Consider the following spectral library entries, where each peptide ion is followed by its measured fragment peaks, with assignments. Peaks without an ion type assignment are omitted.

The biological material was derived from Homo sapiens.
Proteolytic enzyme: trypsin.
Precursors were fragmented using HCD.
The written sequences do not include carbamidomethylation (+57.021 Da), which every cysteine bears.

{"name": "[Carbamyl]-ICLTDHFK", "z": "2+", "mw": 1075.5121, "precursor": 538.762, "masses": [110.072, 120.081, 129.102, 130.086, 133.043, 147.113, 157.097, 246.127, 274.122, 285.133, 294.180, 317.128, 354.139, 431.241, 460.718, 501.209, 530.247, 546.267, 629.305, 647.313, 742.392, 760.397, 902.420, 920.428], "heights": [10, 31, 100, 10, 39, 20, 21, 20, 20, 8, 17, 18, 10, 22, 19, 7, 6, 12, 6, 43, 8, 47, 7, 51], "ion": ["imm(H)", "imm(F)", "a1", "y1-NH3", "imm(C(cam))", "y1", "b1", "CL-CO internal", "CL internal", "HF internal", "y2", "b2", "TDH internal", "y3", "y7++", "TDHF internal", "parent-NH3++", "y4", "y5-H2O", "y5", "y6-H2O", "y6", "y7-H2O", "y7"]}
Est. probability: 99%

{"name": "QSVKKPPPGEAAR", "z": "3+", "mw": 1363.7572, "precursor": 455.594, "masses": [175.119, 195.113, 198.088, 228.171, 257.199, 297.157, 300.660, 317.194, 323.206, 325.705, 326.198, 349.186, 374.231, 374.724, 383.897, 397.713, 412.909, 425.249, 446.239, 449.591, 449.922, 461.757, 503.259, 553.349, 554.331, 600.312, 651.389, 697.366, 794.416], "heights": [17, 6, 8, 5, 5, 6, 9, 17, 4, 12, 11, 37, 8, 22, 5, 42, 5, 5, 5, 61, 100, 8, 32, 8, 9, 98, 6, 32, 30], "ion": ["y1", "PP internal", "b2-H2O", "VK internal", "KK internal", "b3-H2O", "y6++", "y3", "KPP internal", "b6-H2O++", "b6-NH3++", "y7++", "b7-H2O++", "b7-NH3++", "y11+++", "y8++", "y12+++", "b4-H2O", "y4", "parent-H2O+++", "parent-NH3+++", "y9++", "y5", "b5-H2O", "b5-NH3", "y6", "b6-NH3", "y7", "y8"]}
Est. probability: 99%

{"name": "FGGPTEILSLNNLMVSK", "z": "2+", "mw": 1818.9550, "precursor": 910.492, "masses": [120.082, 129.103, 147.113, 171.114, 181.098, 199.109, 205.099, 216.136, 234.146, 262.121, 310.141, 313.153, 328.153, 333.215, 342.179, 359.173, 385.175, 441.241, 460.222, 464.256, 473.219, 561.270, 571.254, 577.342, 589.265, 674.356, 684.343, 691.385, 702.348, 779.932, 787.436, 797.422, 805.427, 815.427, 901.486, 918.515, 1005.547, 1118.632, 1231.716, 1360.765], "heights": [10, 6, 7, 7, 9, 6, 3, 10, 36, 6, 8, 3, 13, 23, 5, 3, 6, 9, 3, 24, 5, 8, 26, 10, 22, 14, 13, 10, 21, 7, 5, 5, 29, 11, 5, 23, 86, 100, 46, 12], "ion": ["imm(F)", "y1-H2O", "y1", "PT-CO internal", "PT-H2O internal", "PT internal", "b2", "y2-H2O", "y2", "b3", "PTE-H2O internal", "GGPT internal", "PTE internal", "y3", "LNN internal", "b4", "GPTE internal", "PTEI internal", "b5", "y4", "NNLM internal", "a6", "b6-H2O", "y5", "b6", "y6-NH3", "b7-H2O", "y6", "b7", "y14++", "a8", "b8-H2O", "y7", "b8", "parent-H2O++", "y8", "y9", "y10", "y11", "y12"]}
Est. probability: 99%

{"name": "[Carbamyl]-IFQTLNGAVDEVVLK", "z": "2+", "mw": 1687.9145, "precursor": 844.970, "masses": [101.072, 120.081, 129.103, 130.087, 147.113, 157.097, 212.103, 230.114, 260.197, 276.135, 304.166, 344.145, 359.172, 359.265, 377.183, 432.224, 443.214, 458.334, 515.262, 533.273, 587.376, 628.347, 702.406, 801.476, 872.513, 929.533, 987.536, 1026.552, 1043.576, 1156.660, 1257.708], "heights": [14, 100, 59, 16, 32, 52, 20, 10, 28, 67, 23, 8, 42, 25, 26, 9, 10, 14, 41, 20, 16, 14, 27, 24, 12, 44, 16, 10, 63, 31, 36], "ion": ["imm(Q)", "imm(F)", "a1", "y1-NH3", "y1", "b1", "QT-H2O internal", "QT internal", "y2", "FQ internal", "b2", "VDE internal", "FQT-H2O internal", "y3", "FQT internal", "b3", "VDEV internal", "y4", "b4-H2O", "b4", "y5", "b5-H2O", "y6", "y7", "y8", "y9", "b9", "y10-NH3", "y10", "y11", "y12"]}
Est. probability: 99%

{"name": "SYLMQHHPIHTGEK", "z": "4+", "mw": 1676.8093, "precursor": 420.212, "masses": [110.072, 129.103, 130.087, 136.076, 147.113, 217.138, 223.109, 245.133, 247.130, 251.104, 260.108, 266.126, 275.127, 286.146, 333.176, 391.215, 397.167, 434.227, 438.885, 459.744, 476.582, 519.268, 528.275, 553.275, 571.286, 583.301, 583.795, 592.303, 635.315, 648.819, 649.315, 657.824, 684.369, 763.411, 781.424, 900.471, 918.480], "heights": [16, 20, 6, 28, 8, 12, 100, 2, 2, 12, 2, 4, 9, 2, 4, 12, 6, 10, 10, 2, 14, 5, 9, 10, 12, 9, 14, 4, 2, 4, 4, 17, 2, 6, 26, 2, 6], "ion": ["imm(H)", "y1-H2O", "y1-NH3", "imm(Y)", "y1", "LM-CO internal", "a2", "LM internal", "HH-CO internal", "b2", "MQ internal", "QH internal", "HH internal", "y5++", "y3", "y7++", "MQH internal", "y4", "y11+++", "y8++", "y12+++", "y9-H2O++", "y9++", "y5-H2O", "y5", "y10-H2O++", "y10-NH3++", "y10++", "PIHTGE internal", "y11-H2O++", "y11-NH3++", "y11++", "y6", "y7-H2O", "y7", "y8-H2O", "y8"]}
Est. probability: 99%